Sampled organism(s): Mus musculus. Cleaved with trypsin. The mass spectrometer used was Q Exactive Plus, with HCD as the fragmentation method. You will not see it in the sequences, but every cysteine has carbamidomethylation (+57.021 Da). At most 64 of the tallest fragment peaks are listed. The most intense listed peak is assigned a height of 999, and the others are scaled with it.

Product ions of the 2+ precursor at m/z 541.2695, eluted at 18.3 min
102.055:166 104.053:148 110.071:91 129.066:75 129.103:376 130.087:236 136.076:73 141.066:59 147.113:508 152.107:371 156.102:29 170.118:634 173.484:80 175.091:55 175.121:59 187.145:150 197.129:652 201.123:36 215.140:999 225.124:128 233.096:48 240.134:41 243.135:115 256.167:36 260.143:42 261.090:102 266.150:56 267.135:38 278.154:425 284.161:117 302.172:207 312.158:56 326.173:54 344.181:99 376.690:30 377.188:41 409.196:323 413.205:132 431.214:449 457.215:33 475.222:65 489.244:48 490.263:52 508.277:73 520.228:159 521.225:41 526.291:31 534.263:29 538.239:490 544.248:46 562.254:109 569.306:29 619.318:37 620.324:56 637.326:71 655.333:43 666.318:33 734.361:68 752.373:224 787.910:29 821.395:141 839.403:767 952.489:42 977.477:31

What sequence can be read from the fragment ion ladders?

The precursor ion at m/z 541.2695 carries charge 2+, so its neutral mass is 1080.524 Da.

y-ion series, C-terminus onward, starting at 19.018 (water plus a proton):
y1 147.113: +128.095 = K
y2 278.154: +131.041 = M
y3 409.196: +131.042 = M
y4 538.239: +129.043 = E
y(n) 752.373: +214.134 = a gap, perhaps L/I + T
y(n) 839.403: +87.030 = S
y(n) 952.489: +113.086 = L/I
Intact peptide (MH+) less the final y ion: 129.04 = E

What the steps support is ELS[214.134]EMMK; they leave the rest open. Read L as L or I.

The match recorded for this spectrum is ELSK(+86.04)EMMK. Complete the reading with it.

The gap of 214.134 is K(+86.04), calculated 214.132.
Its calculated mass is 1080.520 Da, and the precursor gives 1080.524.

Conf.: good, 90%
Assignments: 215.140 a2, 839.403 y6, 147.113 y1, 538.239 y4, 431.214 int. SK(+86.04)E, 278.154 y2, 129.103 y1-H2O, 409.196 y3, 130.087 y1-NH3, 752.373 y5, 302.172 a3, 102.055 a1, 520.228 y4-H2O, 104.053 M immonium, 821.395 y6-H2O, 413.205 int. SK(+86.04)E-H2O, 225.124 b2-H2O, 243.135 b2, 562.254 int. SK(+86.04)EM, 261.090 int. EM, 344.181 int. K(+86.04)E, 734.361 y5-H2O, 475.222 int. K(+86.04)EM, 312.158 b3-H2O, 326.173 int. K(+86.04)E-H2O, 233.096 int. EM-CO, 655.333 b5-H2O, 260.143 y2-H2O, 952.489 y7, 201.123 int. LS, 457.215 int. K(+86.04)EM-H2O, 526.291 b4-H2O, 376.690 y5^2